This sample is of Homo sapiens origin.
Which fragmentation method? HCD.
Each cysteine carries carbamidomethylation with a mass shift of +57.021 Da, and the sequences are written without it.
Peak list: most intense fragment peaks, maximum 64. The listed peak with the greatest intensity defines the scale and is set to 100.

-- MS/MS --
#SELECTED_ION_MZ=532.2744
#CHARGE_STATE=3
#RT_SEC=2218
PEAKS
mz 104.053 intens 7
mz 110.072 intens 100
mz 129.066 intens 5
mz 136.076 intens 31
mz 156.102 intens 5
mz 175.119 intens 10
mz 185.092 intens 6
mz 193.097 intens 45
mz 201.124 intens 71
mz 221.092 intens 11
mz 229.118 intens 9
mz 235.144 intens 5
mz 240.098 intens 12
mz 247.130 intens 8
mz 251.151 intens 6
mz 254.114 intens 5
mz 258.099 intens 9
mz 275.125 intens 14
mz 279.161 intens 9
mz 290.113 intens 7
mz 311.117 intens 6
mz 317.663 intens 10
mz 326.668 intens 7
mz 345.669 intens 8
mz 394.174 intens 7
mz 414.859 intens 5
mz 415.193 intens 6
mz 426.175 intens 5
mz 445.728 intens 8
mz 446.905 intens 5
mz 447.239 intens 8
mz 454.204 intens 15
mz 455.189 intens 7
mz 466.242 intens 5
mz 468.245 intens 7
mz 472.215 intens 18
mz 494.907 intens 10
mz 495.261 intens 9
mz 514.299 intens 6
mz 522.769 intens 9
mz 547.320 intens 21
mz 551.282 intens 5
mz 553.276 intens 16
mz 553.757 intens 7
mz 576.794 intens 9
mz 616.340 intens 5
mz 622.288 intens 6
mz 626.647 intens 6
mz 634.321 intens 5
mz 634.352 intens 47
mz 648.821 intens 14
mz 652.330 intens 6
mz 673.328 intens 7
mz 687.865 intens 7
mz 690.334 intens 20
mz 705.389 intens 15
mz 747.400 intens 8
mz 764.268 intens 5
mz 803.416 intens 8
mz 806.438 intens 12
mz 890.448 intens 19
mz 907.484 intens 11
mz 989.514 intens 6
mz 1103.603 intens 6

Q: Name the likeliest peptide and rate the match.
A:
- GYPSSPVTTASGTTLR [confident, 99%]

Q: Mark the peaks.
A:
* 136.076 = Y immonium
* 175.119 = y1+
* 193.097 = a2+
* 221.092 = b2+
* 445.728 = y9-NH3++
* 468.245 = int PSSPV
* 547.320 = y5+
* 616.340 = y6-H2O+
* 634.352 = y6+
* 687.865 = y14++
* 705.389 = y7+
* 806.438 = y8+
* 907.484 = y9+
* 1103.603 = y11+

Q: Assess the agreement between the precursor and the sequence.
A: m/z (calc) = 532.2739; error = +1.0 ppm.